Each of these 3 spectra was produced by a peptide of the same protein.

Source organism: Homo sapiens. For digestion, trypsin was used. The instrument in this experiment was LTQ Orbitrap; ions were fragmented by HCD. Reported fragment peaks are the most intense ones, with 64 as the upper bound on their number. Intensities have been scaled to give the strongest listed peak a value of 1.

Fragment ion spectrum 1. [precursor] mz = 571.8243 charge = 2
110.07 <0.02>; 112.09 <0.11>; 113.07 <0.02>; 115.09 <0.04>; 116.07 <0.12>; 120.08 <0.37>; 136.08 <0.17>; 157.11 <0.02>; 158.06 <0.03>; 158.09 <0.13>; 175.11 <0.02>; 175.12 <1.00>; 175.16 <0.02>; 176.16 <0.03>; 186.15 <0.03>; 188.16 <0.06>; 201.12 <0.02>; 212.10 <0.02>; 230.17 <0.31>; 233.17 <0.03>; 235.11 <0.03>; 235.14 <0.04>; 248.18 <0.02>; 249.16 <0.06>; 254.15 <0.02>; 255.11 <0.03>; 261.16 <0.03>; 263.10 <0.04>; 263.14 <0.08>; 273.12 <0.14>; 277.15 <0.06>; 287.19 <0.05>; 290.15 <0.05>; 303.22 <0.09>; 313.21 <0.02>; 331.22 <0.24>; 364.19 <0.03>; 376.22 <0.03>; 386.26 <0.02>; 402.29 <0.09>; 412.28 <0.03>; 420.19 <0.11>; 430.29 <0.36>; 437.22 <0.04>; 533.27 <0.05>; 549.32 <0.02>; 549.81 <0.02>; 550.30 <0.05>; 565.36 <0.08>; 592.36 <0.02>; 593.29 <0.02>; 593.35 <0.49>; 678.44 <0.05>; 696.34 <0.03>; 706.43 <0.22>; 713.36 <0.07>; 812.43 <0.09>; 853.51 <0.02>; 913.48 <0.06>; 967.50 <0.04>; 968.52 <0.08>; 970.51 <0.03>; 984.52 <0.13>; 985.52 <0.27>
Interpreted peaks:
y1+ 175.12
y2+ 290.15
y3+ 437.22
y4+ 550.30
y5+ 713.36
y6+ 812.43
b1+ 331.22
b2+ 430.29
b3+ 593.35
b4+ 706.43
b5+ 853.51
y1-H2O+ 157.11
y1-NH3+ 158.09
y2-NH3+ 273.12
y3-NH3+ 420.19
y4-NH3+ 533.27
y5-NH3+ 696.34
b2-H2O+ 412.28
a1+ 303.22
a2+ 402.29
a3+ 565.36
a4+ 678.44
internal LF-CO 233.17
internal FD-CO 235.11
internal VY-CO 235.14
internal YL-CO 249.16
internal LF 261.16
internal FD 263.10
internal VY 263.14
internal YL 277.15
internal VYL 376.22
immonium R-NH3 112.09
immonium F 120.08
immonium Y 136.08
tag ion 230.17
Suggested sequence: (tmt)-TVYLFDR
Assignment confidence: 0.99
Other contenders: n/a

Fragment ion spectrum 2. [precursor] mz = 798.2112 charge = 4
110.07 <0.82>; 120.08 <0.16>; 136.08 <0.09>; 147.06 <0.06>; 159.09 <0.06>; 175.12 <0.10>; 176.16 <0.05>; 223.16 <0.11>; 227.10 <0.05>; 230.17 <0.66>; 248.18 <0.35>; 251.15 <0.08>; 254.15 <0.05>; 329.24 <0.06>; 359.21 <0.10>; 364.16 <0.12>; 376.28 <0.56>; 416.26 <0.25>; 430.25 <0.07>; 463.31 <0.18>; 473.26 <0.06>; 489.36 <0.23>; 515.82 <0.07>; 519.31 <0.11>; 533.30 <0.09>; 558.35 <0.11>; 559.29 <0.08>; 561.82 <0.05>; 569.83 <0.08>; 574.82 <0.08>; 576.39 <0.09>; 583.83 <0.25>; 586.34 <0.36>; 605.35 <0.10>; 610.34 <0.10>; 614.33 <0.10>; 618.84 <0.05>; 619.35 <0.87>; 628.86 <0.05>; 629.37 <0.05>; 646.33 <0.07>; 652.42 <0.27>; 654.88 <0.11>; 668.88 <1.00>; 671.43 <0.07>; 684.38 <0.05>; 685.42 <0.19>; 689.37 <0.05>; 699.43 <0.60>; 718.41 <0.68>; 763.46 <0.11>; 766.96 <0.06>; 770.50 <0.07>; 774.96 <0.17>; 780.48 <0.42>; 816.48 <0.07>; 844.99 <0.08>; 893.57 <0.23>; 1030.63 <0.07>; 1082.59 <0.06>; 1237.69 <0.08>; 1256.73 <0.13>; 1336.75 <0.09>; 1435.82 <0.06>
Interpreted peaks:
y1+ 376.28
y2+ 489.36
y3+ 652.42
y4+ 780.48
y5+ 893.57
y6+ 1030.63
y6++ 515.82
y8+ 1256.73
y8++ 628.86
b1+ 359.21
b3++ 416.26
b5++ 533.30
b6++ 583.83
b7+ 1237.69
b7++ 619.35
b8+ 1336.75
b8++ 668.88
b9+ 1435.82
b9++ 718.41
b10++ 774.96
y4-NH3+ 763.46
y9-NH3++ 684.38
b6-H2O++ 574.82
b7-H2O++ 610.34
b11-H2O++ 816.48
b12-H2O++ 844.99
internal HI-CO 223.16
internal PE 227.10
internal HI 251.15
internal PEH 364.16
immonium H 110.07
immonium F 120.08
immonium Y 136.08
tag ion 230.17
y8++ isotope 629.37
Suggested sequence: (tmt)-EK(tmt)DSFTAVVITGVQPEHIQYLK(tmt)
Assignment confidence: 0.99
Other contenders: n/a

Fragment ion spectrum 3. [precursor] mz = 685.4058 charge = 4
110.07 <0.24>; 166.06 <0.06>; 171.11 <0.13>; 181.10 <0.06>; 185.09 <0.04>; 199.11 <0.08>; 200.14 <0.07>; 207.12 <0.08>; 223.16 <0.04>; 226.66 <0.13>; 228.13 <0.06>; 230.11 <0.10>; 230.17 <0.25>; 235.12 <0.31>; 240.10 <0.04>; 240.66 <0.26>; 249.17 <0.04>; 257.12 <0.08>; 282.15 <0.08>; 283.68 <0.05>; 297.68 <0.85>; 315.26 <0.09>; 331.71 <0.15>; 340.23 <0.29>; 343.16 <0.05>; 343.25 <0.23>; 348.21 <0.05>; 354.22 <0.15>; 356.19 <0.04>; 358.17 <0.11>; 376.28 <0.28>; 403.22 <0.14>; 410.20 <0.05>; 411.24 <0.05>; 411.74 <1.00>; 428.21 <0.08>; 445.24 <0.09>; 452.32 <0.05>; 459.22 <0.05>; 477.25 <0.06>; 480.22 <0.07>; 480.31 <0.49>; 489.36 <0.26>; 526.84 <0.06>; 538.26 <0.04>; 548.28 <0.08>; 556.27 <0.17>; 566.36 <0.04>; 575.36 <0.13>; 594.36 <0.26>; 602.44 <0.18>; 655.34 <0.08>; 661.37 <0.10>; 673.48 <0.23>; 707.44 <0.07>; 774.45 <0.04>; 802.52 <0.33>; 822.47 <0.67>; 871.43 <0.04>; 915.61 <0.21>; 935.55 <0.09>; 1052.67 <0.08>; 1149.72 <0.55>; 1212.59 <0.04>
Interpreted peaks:
y1+ 376.28
y2+ 489.36
y3+ 602.44
y4+ 673.48
y5+ 802.52
y6+ 915.61
y7+ 1052.67
y7++ 526.84
y8+ 1149.72
y8++ 575.36
b1+ 343.25
b2+ 480.31
b2++ 240.66
b3+ 594.36
b3++ 297.68
b4+ 707.44
b4++ 354.22
b5+ 822.47
b5++ 411.74
b6+ 935.55
b5-NH3++ 403.22
a1+ 315.26
a2+ 452.32
a3+ 566.36
internal PT-CO 171.11
internal PT-H2O 181.10
internal PT 199.11
internal NI-CO 200.14
internal PH-CO 207.12
internal NI 228.13
internal TQ 230.11
internal PH 235.12
internal QQ 257.12
internal NID 343.16
internal PHI 348.21
internal QQV 356.19
internal TQQ 358.17
internal PTTQ 428.21
internal TTQQ 459.22
internal PHIE 477.25
internal HNID 480.22
internal PHIEA 548.28
internal PTTQQ 556.27
internal PTTQQV 655.34
internal PHIEAL 661.37
immonium H 110.07
tag ion 230.17
Suggested sequence: (tmt)-IHNIDIPTTQQVPHIEALLK(tmt)
Assignment confidence: 0.99
Other contenders: n/a

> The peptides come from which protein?
Structural maintenance of chromosomes flexible hinge domain-containing protein 1 (SMCHD1, A6NHR9).